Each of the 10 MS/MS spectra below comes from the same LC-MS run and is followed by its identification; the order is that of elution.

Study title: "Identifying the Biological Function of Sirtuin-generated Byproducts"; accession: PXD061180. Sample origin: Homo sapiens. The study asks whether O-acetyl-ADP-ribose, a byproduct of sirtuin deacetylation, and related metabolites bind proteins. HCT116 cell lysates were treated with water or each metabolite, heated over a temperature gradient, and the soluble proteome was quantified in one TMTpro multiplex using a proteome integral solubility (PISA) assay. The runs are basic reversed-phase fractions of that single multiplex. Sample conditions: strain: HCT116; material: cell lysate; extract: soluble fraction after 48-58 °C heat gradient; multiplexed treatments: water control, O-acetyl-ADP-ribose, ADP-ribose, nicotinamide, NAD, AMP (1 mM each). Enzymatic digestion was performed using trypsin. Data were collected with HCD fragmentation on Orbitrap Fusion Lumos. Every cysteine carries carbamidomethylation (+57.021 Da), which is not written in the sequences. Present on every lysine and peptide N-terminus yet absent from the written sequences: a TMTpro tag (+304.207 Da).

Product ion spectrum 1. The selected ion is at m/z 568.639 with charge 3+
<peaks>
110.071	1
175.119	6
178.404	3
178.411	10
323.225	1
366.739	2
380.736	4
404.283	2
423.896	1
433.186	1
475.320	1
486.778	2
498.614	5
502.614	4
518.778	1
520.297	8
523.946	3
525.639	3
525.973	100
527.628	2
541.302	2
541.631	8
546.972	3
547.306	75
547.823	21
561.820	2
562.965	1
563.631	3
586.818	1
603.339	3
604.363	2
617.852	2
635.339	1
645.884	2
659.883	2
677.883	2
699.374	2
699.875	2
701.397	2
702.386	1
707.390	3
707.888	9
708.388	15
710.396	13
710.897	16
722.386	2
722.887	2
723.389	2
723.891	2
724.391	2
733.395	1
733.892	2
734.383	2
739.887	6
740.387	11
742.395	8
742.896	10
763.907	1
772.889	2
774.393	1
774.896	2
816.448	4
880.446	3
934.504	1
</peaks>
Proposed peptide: VAERPQHM(ox)LM(ox)R
Match confidence: 0.90
Other contenders: n/a
Monoisotopic mass: 1702.8932 Da; Matched intensity: 24%; Bond coverage: 7 of 10; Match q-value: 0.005; Precursor neutral mass: 1702.895 Da
Assigned peaks: Imm-H (110.071) | y1 (175.119) | b4^2 (380.736) | b1 (404.283) | b2 (475.320) | prec-CH4SO^3 (547.306) | b7^2 (561.820) | prec-NH3^3 (562.965) | b3 (604.363) | b8^2 (635.339) | y7-CH4SO (880.446)

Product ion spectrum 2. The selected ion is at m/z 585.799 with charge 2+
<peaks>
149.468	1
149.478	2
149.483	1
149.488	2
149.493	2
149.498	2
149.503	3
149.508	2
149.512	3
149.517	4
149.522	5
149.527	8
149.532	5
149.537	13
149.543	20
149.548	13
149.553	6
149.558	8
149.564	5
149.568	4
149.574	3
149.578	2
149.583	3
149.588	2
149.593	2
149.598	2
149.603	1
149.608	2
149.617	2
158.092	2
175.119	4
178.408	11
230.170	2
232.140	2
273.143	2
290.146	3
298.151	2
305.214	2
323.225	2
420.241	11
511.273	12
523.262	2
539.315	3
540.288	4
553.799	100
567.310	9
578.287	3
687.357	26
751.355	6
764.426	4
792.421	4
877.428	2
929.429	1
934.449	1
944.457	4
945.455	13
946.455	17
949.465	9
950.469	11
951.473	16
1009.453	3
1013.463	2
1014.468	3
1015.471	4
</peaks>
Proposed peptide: DFPQM(ox)GR
Match confidence: 0.90
Other contenders: n/a
Monoisotopic mass: 1169.5824 Da; Matched intensity: 41%; Bond coverage: 5 of 6; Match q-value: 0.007; Precursor neutral mass: 1169.583 Da
Assigned peaks: y1-NH3 (158.092) | y1 (175.119) | y2 (232.140) | cleaved tag (305.214) | b1 (420.241) | a2 (539.315) | y5-CH4SO (540.288) | prec-CH4SO^2 (553.799) | b2 (567.310) | y6-CH4SO (687.357) | y6 (751.355) | a4 (764.426) | b4 (792.421)

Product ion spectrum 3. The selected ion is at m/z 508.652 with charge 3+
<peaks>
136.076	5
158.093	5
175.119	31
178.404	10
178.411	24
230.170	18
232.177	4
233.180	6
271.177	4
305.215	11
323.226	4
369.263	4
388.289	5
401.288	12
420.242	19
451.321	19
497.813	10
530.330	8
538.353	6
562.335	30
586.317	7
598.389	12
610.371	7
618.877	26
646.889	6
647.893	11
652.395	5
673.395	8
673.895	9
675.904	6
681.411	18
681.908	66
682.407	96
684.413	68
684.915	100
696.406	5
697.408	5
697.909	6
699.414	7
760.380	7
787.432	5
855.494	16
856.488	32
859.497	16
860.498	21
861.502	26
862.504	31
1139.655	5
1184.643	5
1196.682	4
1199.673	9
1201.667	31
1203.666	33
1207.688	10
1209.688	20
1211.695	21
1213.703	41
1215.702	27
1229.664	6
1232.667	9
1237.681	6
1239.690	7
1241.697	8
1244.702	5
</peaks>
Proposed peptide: KQEELLR
Match confidence: 0.90
Other contenders: n/a
Monoisotopic mass: 1522.9328 Da; Matched intensity: 13%; Bond coverage: 5 of 6; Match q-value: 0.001; Precursor neutral mass: 1522.934 Da
Assigned peaks: y1-NH3 (158.093) | y1 (175.119) | y2-NH3 (271.177) | cleaved tag (305.215) | b1^2 (369.263) | y3 (401.288) | b3^2 (497.813) | y4 (530.330) | b4^2 (562.335) | b5^2 (618.877) | y6 (787.432)

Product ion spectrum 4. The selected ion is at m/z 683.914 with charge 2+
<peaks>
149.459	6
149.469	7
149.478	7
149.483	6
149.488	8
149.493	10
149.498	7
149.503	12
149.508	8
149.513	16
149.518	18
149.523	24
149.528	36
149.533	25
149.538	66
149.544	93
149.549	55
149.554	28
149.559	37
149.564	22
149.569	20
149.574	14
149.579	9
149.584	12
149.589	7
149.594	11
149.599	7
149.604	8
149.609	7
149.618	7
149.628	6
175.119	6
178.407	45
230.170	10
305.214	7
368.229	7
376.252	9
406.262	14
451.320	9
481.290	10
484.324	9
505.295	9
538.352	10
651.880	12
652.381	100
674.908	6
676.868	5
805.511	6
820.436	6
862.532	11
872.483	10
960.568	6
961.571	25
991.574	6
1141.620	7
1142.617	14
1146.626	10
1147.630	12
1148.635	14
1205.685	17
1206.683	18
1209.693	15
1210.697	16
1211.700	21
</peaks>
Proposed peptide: AEGPGLSK
Match confidence: 0.90
Other contenders: n/a
Monoisotopic mass: 1365.8113 Da; Matched intensity: 7%; Bond coverage: 5 of 7; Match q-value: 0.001; Precursor neutral mass: 1365.813 Da
Assigned peaks: cleaved tag (305.214) | b1 (376.252) | y1 (451.320) | b2 (505.295) | y2 (538.352) | prec-H2O^2 (674.908) | y5 (805.511) | y6 (862.532) | y7 (991.574)

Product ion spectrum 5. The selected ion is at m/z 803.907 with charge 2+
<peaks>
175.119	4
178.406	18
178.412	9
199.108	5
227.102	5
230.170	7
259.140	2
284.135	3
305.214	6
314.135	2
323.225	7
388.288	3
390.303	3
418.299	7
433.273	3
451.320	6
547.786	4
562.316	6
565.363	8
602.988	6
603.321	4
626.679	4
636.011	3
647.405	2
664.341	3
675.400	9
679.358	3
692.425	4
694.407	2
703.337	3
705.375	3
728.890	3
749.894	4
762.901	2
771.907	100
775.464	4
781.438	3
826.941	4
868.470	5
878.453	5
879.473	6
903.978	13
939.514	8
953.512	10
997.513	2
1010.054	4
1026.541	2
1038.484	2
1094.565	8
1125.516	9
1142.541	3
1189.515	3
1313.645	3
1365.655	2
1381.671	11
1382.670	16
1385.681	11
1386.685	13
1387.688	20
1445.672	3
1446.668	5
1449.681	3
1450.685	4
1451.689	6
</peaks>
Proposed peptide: LSSSAEFTGM(ox)TR
Match confidence: 0.90
Other contenders: n/a
Monoisotopic mass: 1605.7993 Da; Matched intensity: 33%; Bond coverage: 4 of 11; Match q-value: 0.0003; Precursor neutral mass: 1605.799 Da
Assigned peaks: y1 (175.119) | y2-NH3 (259.140) | cleaved tag (305.214) | a1 (390.303) | b1 (418.299) | y6-CH4SO (664.341) | prec-CH4SO^2 (771.907) | b6 (879.473) | b7 (1026.541) | y10-CH4SO (1038.484) | y11-CH4SO (1125.516) | y11 (1189.515) | b10-H2O (1313.645)

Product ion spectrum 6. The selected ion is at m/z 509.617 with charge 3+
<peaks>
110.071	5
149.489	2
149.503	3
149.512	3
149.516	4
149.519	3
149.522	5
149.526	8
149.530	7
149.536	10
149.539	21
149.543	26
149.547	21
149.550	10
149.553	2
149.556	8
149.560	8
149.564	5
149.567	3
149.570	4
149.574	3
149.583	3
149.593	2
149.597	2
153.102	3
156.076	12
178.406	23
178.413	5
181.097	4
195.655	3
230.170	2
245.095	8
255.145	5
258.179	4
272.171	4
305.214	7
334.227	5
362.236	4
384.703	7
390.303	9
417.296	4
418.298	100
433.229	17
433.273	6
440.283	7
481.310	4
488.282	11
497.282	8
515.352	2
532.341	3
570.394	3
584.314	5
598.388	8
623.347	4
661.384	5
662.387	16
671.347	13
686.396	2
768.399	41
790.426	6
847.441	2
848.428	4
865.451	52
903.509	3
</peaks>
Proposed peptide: IPM(ox)PPSSPQPR
Match confidence: 0.99
Other contenders: n/a
Monoisotopic mass: 1525.8247 Da; Matched intensity: 53%; Bond coverage: 8 of 10; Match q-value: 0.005; Precursor neutral mass: 1525.829 Da
Assigned peaks: internal-PM(ox) (245.095) | y2-NH3 (255.145) | y2 (272.171) | cleaved tag (305.214) | y7^2 (384.703) | a1 (390.303) | b1 (418.298) | y8^2 (433.229) | prec-CH4SO^3 (488.282) | y4 (497.282) | b2 (515.352) | y5 (584.314) | b3-CH4SO (598.388) | b3 (662.387) | y6 (671.347) | y7 (768.399) | y8-H2O (847.441) | y8-NH3 (848.428) | y8 (865.451)

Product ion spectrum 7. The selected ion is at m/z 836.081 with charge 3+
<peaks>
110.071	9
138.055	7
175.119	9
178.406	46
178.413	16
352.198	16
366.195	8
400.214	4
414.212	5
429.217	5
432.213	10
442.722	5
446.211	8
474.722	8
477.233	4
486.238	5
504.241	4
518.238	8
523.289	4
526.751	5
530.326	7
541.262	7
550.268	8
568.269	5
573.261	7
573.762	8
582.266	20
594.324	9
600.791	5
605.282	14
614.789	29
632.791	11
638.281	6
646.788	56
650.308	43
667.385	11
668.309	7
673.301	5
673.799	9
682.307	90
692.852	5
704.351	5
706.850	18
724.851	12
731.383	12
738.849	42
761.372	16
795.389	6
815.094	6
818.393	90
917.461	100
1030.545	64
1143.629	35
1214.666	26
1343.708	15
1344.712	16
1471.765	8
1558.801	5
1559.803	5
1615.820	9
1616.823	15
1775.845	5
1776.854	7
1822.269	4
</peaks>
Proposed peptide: AM(ox)AHCGSQEALIVGGVGCNVR
Match confidence: 0.99
Other contenders: n/a
Monoisotopic mass: 2505.2211 Da; Matched intensity: 73%; Bond coverage: 16 of 20; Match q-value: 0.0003; Precursor neutral mass: 2505.221 Da
Assigned peaks: Imm-H (110.071) | y1 (175.119) | b4^2 (366.195) | b5^2 (446.211) | b6^2 (474.722) | b7^2 (518.238) | b2 (523.289) | b3-CH4SO (530.326) | b8-H2O^2 (573.261) | b8-H2O^2 isotope (573.762) | b8^2 (582.266) | b3 (594.324) | y5 (605.282) | b9-NH3^2 (638.281) | b9^2 (646.788) | b4-CH4SO (667.385) | b10-H2O^2 (673.301) | b10-NH3^2 (673.799) | b10^2 (682.307) | y6 (704.351) | b4 (731.383) | b11^2 (738.849) | y7 (761.372) | b12^2 (795.389) | y8 (818.393) | y9 (917.461) | y10 (1030.545) | y11 (1143.629) | y12 (1214.666) | y13 (1343.708) | y13 isotope (1344.712) | y14 (1471.765) | y15 (1558.801) | y15 isotope (1559.803) | y16 (1615.820) | y16 isotope (1616.823) | y17 (1775.845) | y17 isotope (1776.854)

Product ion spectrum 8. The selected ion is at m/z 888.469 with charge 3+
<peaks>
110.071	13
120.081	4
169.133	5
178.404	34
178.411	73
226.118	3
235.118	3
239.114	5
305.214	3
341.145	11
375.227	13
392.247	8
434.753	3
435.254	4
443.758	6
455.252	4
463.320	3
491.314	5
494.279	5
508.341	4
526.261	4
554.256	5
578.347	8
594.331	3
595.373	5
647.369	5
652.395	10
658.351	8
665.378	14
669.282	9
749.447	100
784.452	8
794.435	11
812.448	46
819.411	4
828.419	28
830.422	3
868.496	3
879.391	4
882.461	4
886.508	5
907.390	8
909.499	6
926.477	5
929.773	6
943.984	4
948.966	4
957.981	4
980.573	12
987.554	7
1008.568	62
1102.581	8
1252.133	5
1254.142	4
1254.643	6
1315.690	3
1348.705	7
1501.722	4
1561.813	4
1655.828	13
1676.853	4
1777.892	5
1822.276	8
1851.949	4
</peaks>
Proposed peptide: SVSSFPVPQDNVDTHPGSGK
Match confidence: 0.99
Other contenders: n/a
Monoisotopic mass: 2662.3848 Da; Matched intensity: 74%; Bond coverage: 15 of 19; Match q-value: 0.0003; Precursor neutral mass: 2662.385 Da
Assigned peaks: Imm-H (110.071) | Imm-F (120.081) | internal-PQ (226.118) | internal-HP (235.118) | internal-TH (239.114) | cleaved tag (305.214) | internal-PQD (341.145) | y5^2 (375.227) | b1 (392.247) | y6-H2O^2 (434.753) | y6^2 (443.758) | a2 (463.320) | b2 (491.314) | y7^2 (494.279) | y2 (508.341) | internal-PQDNV (554.256) | b3 (578.347) | y3 (595.373) | b4-H2O (647.369) | y4 (652.395) | y10^2 (658.351) | b4 (665.378) | internal-PQDNVD (669.282) | y5 (749.447) | a5 (784.452) | b5-H2O (794.435) | b5 (812.448) | y13-H2O^2 (819.411) | y13^2 (828.419) | y6-H2O (868.496) | prec-H2O^3 (882.461) | y6 (886.508) | b6 (909.499) | y15^2 (926.477) | b15-H2O^2 (948.966) | b15^2 (957.981) | a7 (980.573) | y7 (987.554) | b7 (1008.568) | y8 (1102.581) | y10 (1315.690) | b10 (1348.705) | b12 (1561.813) | y13 (1655.828) | b13 (1676.853) | b14 (1777.892) | y15 (1851.949)

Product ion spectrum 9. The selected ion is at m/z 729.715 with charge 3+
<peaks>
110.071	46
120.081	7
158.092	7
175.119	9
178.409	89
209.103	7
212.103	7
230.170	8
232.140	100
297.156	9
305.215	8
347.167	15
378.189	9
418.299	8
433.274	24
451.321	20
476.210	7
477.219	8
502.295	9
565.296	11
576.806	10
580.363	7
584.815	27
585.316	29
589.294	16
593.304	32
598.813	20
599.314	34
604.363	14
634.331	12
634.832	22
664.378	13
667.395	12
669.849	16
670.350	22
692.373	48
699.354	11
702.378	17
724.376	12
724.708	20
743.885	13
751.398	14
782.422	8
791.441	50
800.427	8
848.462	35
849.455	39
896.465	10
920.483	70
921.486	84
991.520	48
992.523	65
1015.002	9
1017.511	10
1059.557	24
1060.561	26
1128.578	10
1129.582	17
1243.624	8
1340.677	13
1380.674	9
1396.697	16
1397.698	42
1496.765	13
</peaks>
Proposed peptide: QCVVGPNHAAFLLEDGR
Match confidence: 0.99
Other contenders: n/a
Monoisotopic mass: 2186.1227 Da; Matched intensity: 52%; Bond coverage: 15 of 16; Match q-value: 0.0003; Precursor neutral mass: 2186.123 Da
Assigned peaks: Imm-H (110.071) | Imm-F (120.081) | y1-NH3 (158.092) | y1 (175.119) | internal-HA (209.103) | internal-PN (212.103) | y2 (232.140) | cleaved tag (305.215) | y3 (347.167) | b1 (433.274) | y4 (476.210) | y5 (589.294) | b2 (593.304) | b8^2 (598.813) | b9^2 (634.331) | a3 (664.378) | b10^2 (669.849) | b10^2 isotope (670.350) | b3 (692.373) | y6 (702.378) | b4 (791.441) | b5 (848.462) | y7 (849.455) | y8 (920.483) | y9 (991.520) | b7 (1059.557) | b7 isotope (1060.561) | y10 (1128.578) | y13 (1396.697)

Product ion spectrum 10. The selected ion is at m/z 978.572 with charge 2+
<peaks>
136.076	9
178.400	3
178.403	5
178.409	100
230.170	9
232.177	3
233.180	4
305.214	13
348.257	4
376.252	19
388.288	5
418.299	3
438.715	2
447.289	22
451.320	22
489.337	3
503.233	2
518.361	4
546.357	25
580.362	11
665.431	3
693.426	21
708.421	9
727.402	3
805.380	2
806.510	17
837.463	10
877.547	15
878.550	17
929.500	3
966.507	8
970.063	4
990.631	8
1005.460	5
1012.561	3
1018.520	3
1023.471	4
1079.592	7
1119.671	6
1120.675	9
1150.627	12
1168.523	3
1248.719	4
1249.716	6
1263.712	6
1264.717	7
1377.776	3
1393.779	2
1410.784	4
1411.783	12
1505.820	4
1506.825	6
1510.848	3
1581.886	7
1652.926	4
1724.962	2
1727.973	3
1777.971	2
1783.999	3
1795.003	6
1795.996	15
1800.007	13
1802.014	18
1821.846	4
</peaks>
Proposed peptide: AAVFLALEEQEK
Match confidence: 0.99
Other contenders: n/a
Monoisotopic mass: 1955.1225 Da; Matched intensity: 51%; Bond coverage: 11 of 11; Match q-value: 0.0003; Precursor neutral mass: 1955.129 Da
Assigned peaks: cleaved tag (305.214) | a1 (348.257) | b1 (376.252) | b2 (447.289) | y1 (451.320) | a3 (518.361) | b3 (546.357) | y2 (580.362) | a4 (665.431) | b4 (693.426) | y3 (708.421) | b5 (806.510) | y4 (837.463) | b6 (877.547) | b6 isotope (878.550) | y5 (966.507) | prec-NH3^2 (970.063) | b7 (990.631) | y6 (1079.592) | b8 (1119.671) | y7 (1150.627) | b9 (1248.719) | b9 isotope (1249.716) | y8 (1263.712) | y8 isotope (1264.717) | y9 (1410.784) | b11 (1505.820) | b11 isotope (1506.825)